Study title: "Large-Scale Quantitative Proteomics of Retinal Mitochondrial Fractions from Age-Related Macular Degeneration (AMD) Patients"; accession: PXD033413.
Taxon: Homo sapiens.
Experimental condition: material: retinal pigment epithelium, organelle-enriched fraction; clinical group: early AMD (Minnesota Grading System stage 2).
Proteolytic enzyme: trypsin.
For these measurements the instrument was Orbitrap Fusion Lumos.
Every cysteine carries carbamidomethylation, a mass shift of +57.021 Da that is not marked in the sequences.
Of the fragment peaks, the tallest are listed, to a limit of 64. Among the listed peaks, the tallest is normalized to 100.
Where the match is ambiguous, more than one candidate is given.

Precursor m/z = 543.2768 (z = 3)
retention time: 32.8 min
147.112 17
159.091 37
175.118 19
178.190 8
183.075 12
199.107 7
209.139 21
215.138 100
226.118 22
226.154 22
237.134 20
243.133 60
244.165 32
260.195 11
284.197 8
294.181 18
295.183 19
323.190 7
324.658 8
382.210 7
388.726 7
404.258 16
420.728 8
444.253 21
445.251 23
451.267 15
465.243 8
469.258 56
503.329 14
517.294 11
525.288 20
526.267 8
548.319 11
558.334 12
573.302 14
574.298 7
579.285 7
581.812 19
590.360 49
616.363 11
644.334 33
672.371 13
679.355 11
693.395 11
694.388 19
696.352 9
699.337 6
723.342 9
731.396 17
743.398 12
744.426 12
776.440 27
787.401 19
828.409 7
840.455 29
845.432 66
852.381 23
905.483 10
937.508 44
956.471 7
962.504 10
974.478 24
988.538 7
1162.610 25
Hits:
#1 HVLDNSGEWSVTKR 99%
Molecular formula: C70H110N22O23
Error: -1.7 ppm
Bond coverage: 10 of 13
Protein: Dephospho-CoA kinase domain-containing protein (DCAKD, Q8WVC6)
Protein's organism: Homo sapiens
Neutral mass: 1626.809 Da
Residues whose order the peaks leave open: H1-V2, L3-D4, T12-K13
Assignments: {"159.09": "immonium W", "175.12": "y1", "209.14": "a2", "237.13": "b2", "324.66": "b6-H2O++", "388.73": "y6++", "404.26": "y3", "465.24": "b4", "503.33": "y4", "579.29": "b5", "590.36": "y5", "696.35": "y12++", "723.34": "b7", "776.44": "y6", "852.38": "b8", "905.48": "y7", "962.50": "y8"}